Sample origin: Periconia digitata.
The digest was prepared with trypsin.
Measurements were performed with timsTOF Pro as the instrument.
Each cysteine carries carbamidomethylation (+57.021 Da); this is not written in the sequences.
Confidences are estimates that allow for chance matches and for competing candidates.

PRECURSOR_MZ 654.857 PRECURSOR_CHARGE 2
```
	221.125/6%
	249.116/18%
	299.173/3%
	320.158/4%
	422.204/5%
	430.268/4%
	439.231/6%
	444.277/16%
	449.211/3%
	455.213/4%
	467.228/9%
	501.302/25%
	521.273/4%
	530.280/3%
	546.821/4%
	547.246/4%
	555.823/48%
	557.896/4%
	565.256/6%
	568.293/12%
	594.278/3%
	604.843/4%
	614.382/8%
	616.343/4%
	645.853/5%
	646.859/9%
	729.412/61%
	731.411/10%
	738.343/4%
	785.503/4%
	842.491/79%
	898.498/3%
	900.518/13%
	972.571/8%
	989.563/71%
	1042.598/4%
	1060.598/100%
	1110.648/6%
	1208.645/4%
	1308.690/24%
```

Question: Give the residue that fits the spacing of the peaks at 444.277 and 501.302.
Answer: The peaks are 57.025 apart, matching glycine (G) with residue mass 57.021.

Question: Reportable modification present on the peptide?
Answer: No, none to report.

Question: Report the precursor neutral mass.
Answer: The value is 1307.699 Da, the product of (m/z − 1.00728) and 2.

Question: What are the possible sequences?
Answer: TFAFLDIGPLSK (0.99)

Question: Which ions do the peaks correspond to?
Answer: 221.125 a2; 320.158 b3; 439.231 a4; 444.277 y4; 449.211 b4-18; 467.228 b4; 501.302 y5; 614.382 y6; 645.853 precursor-18^2; 729.412 y7; 842.491 y8; 989.563 y9; 1042.598 y10-18; 1060.598 y10